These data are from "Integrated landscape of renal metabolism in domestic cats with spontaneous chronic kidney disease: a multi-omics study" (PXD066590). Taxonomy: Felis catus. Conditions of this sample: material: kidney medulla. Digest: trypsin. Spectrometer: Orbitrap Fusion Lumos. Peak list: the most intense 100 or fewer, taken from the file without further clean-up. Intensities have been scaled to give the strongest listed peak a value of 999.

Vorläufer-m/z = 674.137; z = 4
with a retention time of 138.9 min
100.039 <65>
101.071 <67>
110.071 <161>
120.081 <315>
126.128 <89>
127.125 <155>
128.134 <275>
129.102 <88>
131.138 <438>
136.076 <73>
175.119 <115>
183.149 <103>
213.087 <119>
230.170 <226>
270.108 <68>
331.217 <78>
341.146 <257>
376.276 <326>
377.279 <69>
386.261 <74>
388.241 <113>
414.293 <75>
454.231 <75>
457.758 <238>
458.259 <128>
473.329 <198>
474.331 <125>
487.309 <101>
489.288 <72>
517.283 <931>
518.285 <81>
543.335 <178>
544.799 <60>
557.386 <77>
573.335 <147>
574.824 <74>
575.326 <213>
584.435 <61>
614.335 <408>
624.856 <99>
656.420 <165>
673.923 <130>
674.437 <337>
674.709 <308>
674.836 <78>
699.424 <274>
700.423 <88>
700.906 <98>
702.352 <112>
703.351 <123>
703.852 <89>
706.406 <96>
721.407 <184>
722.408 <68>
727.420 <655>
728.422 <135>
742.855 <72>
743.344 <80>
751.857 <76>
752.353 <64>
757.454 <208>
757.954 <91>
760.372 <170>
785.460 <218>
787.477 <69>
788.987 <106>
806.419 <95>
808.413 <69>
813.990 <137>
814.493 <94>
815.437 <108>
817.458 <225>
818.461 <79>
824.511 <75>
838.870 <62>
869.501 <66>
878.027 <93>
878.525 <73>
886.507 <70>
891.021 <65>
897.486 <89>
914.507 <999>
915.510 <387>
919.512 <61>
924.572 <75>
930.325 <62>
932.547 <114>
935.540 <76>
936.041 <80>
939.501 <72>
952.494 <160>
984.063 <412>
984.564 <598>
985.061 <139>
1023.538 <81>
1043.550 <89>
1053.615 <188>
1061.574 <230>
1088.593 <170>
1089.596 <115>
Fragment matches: y(1) +R (175.12), y(5) (573.34), y(7) +PF (817.46), y(8) +P (914.51), y(8)^2 (457.76), y(9) +E (1043.55), y(10)^2 +K(tmt) (700.91), y(11)^2 +L (757.45), y(12)^2 +L (813.99), y(13)^2 +Q (878.03), y(14)^2 +D (935.54), y(15)^2 +P (984.06), b(1) +(tmt)-T (331.22), b(2) +G (388.24), b(3) +E (517.28), b(4) +P (614.34), b(5) +I (727.42), b(7) +PD (939.50), y(8)-17 (897.49), y(13)-17^2 (869.50), a(3) (489.29), a(5) (699.42), internal PD (213.09), internal PDQ (341.15), internal IPDQ (454.23), internal K(tmt)E (487.31), internal LLK(tmt) (584.44), internal PDQLLK(tmt) (924.57), immonium Q (101.07), immonium F (120.08), cleaved tag (230.17), reporter (126.13), reporter (127.13), reporter (128.13), reporter (131.14), y(8)^2 13C (458.26), b(3) 13C (518.29), a(5) 13C (700.42), b(5) 13C (728.42), y(11)^2 13C (757.95), y(12)^2 13C (814.49), y(7) 13C (818.46), y(13)^2 13C (878.53), y(8) 13C (915.51), y(14)^2 13C (936.04), y(15)^2 13C (984.56), y(15)^2 13C2 (985.06)
Best hit: (tmt)-TGEPIPDQLLK(tmt)EPPFPLSTR
Match confidence: 0.99
Lower-ranked matches: nothing close
Elemental formula: C118[13C]8H203N27[15N]2O35
Calculated monoisotopic mass: 2692.5205 Da
Matched intensity: 61%
Backbone bonds with an ion: 15 of 19
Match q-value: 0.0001
Organism: Felis catus
Residues the ladder does not order: P14-F15, P16-T19